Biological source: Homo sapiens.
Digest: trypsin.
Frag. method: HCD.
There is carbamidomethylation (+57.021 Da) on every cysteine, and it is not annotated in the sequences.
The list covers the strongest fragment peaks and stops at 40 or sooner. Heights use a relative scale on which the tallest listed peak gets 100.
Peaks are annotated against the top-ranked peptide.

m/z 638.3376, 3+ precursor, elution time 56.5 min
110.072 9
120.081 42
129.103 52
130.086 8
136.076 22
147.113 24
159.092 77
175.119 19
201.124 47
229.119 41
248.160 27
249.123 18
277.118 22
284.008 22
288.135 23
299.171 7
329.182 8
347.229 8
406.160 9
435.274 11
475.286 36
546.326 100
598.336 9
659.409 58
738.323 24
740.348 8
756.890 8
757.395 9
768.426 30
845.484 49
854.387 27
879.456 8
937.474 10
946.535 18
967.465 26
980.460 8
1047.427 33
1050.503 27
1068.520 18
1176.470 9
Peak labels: y1 (147.113); y2 (248.160); y3 (347.229); y5 (475.286); y6 (546.326); y7 (659.409); y8 (845.484); y9 (946.535); y14++ (756.890); b3 (288.135); b7 (740.348); b8 (854.387); b9 (967.465); b10 (1068.520); y1-NH3 (130.086); y4-NH3++ (201.124); b10-H2O (1050.503); a2 (129.103); int AGAV (299.171); int NIT (329.182); imm H (110.072); imm W (159.092); y14++ isotope (757.395)
Likeliest peptide: GVMLSHDNITWIAGAVTK
Match probability: 0.99
Close rivals: none close
Formula: C85H137N23O25S
Explained intensity: 67%
Bond coverage: 12 of 17
Protein's organism: Homo sapiens
Order taken from the database: G1-M3, S5-D7, G14-A15